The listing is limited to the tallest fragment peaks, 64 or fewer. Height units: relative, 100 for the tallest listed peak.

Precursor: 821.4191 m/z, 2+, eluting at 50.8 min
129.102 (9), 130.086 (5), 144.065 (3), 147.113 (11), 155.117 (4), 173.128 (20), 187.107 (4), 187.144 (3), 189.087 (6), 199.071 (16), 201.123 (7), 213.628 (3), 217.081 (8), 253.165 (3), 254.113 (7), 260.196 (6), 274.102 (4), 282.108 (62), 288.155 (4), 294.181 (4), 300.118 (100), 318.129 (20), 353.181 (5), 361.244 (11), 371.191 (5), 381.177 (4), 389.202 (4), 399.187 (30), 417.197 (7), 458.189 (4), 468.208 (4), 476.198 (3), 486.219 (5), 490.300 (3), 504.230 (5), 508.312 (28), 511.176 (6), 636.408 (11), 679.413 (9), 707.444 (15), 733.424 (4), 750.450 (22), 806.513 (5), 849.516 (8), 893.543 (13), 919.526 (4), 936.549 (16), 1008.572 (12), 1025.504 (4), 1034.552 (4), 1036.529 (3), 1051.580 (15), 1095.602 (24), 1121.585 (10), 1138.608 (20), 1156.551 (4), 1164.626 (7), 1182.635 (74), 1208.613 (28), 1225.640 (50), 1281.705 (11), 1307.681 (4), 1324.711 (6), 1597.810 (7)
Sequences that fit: {"DTTVSSDSVAK[+43.0058]FTIK": "90%"}
Chemical formula: C70H116N18O27; Calculated mass: 1640.8257 Da; Precursor mass error: -1.3 ppm; Intensity explained: 62%; Bond coverage: 13 of 14; Protein: Titin (Ttn, A2ASS6); Protein positions: 34649-34663; Protein's organism: Mus musculus; Neutral mass: 1640.824 Da; Residues the ladder does not order: D1-T2
Labelled peaks:
129.102 9 y1-H2O
130.086 5 y1-NH3
144.065 3 unknown
147.113 11 y1
155.117 4 unknown
173.128 20 TV-CO internal
187.107 4 VS internal
187.144 3 unknown
189.087 6 a2
199.071 16 b2-H2O
201.123 7 TV internal
213.628 3 unknown
217.081 8 b2
253.165 3 unknown
254.113 7 unknown
260.196 6 y2
274.102 4 unknown
282.108 62 unknown
288.155 4 TVS internal
294.181 4 unknown
300.118 100 b3-H2O
318.129 20 b3
353.181 5 unknown
361.244 11 y3
371.191 5 unknown
381.177 4 unknown
389.202 4 a4
399.187 30 b4-H2O
417.197 7 b4
458.189 4 unknown
468.208 4 unknown
476.198 3 unknown
486.219 5 b5-H2O
490.300 3 y4-H2O
504.230 5 b5
508.312 28 y4
511.176 6 unknown
636.408 11 unknown
679.413 9 y5
707.444 15 unknown
733.424 4 y6-NH3
750.450 22 y6
806.513 5 unknown
849.516 8 y7
893.543 13 unknown
919.526 4 y8-NH3
936.549 16 y8
1008.572 12 unknown
1025.504 4 unknown
1034.552 4 y9-NH3
1036.529 3 unknown
1051.580 15 y9
1095.602 24 unknown
1121.585 10 y10-NH3
1138.608 20 y10
1156.551 4 unknown
1164.626 7 unknown
1182.635 74 unknown
1208.613 28 y11-NH3
1225.640 50 y11
1281.705 11 unknown
1307.681 4 y12-NH3
1324.711 6 y12
1597.810 7 unknown

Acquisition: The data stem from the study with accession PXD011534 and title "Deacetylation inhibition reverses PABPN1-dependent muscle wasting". Sample species: Mus musculus. Sample details: genotype: PABPN1 knockdown (shRNA); extract: acetyl-lysine peptide enrichment. For digestion, trypsin was used. For these measurements the instrument was Q Exactive.